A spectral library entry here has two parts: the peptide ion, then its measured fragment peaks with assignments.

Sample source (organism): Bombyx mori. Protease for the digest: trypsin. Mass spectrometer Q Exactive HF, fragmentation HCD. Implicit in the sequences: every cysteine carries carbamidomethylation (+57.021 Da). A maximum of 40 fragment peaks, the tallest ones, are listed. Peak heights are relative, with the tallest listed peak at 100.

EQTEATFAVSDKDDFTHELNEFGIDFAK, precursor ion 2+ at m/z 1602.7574
(129.103 m/z, 16) = y1-H2O
(138.055 m/z, 16)
(147.113 m/z, 15) = y1
(178.087 m/z, 18)
(178.143 m/z, 30)
(178.199 m/z, 18)
(204.087 m/z, 16)
(231.098 m/z, 14) = int TE
(240.099 m/z, 19) = b2-H2O
(258.109 m/z, 23) = b2
(302.134 m/z, 18) = int TEA
(341.146 m/z, 26) = b3-H2O
(365.219 m/z, 42) = y3
(452.179 m/z, 17)
(470.189 m/z, 19) = b4-H2O
(480.246 m/z, 44) = y4
(541.227 m/z, 17) = b5-H2O
(624.264 m/z, 19)
(642.275 m/z, 27) = b6-H2O
(650.352 m/z, 49) = y6
(660.286 m/z, 14) = b6
(771.332 m/z, 20)
(789.342 m/z, 21) = b7-H2O
(797.421 m/z, 40) = y7
(860.380 m/z, 28) = b8-H2O
(878.390 m/z, 20) = b8
(926.465 m/z, 18) = y8
(1040.508 m/z, 32) = y9
(1153.592 m/z, 29) = y10
(1282.636 m/z, 22) = y11
(1419.694 m/z, 24) = y12
(1420.653 m/z, 27)
(1421.134 m/z, 27)
(1520.736 m/z, 15) = y13
(1537.668 m/z, 17) = b14
(1593.735 m/z, 100) = prec-H2O(2+)
(1667.811 m/z, 21) = y14
(1782.838 m/z, 18) = y15
(2025.954 m/z, 16) = y17
(2228.020 m/z, 20) = y19
Probability correct: 0.99

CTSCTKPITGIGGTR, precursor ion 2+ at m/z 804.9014
(126.055 m/z, 19)
(127.039 m/z, 8)
(129.102 m/z, 53)
(133.043 m/z, 7) = a1
(136.076 m/z, 14)
(138.055 m/z, 31)
(144.066 m/z, 9)
(168.066 m/z, 10)
(171.077 m/z, 9)
(175.119 m/z, 15) = y1
(184.108 m/z, 11)
(186.076 m/z, 12)
(193.098 m/z, 7)
(204.087 m/z, 20)
(226.119 m/z, 10)
(230.150 m/z, 7)
(234.091 m/z, 7) = a2
(262.086 m/z, 14) = b2
(271.141 m/z, 25)
(331.107 m/z, 9) = b3-H2O
(342.178 m/z, 17)
(349.118 m/z, 9) = b3
(390.210 m/z, 6) = y4
(560.319 m/z, 6) = y6
(577.322 m/z, 8)
(661.364 m/z, 9) = y7
(795.895 m/z, 7) = prec-H2O(2+)
(796.388 m/z, 9) = prec-NH3(2+)
(802.432 m/z, 9)
(871.500 m/z, 100) = y9
(931.002 m/z, 23)
(999.597 m/z, 15) = y10
(1036.550 m/z, 79)
(1072.069 m/z, 25)
(1100.646 m/z, 14) = y11
(1129.092 m/z, 11)
(1134.577 m/z, 6)
(1223.670 m/z, 6)
(1260.678 m/z, 7) = y12
(1347.709 m/z, 10) = y13
Probability correct: 0.99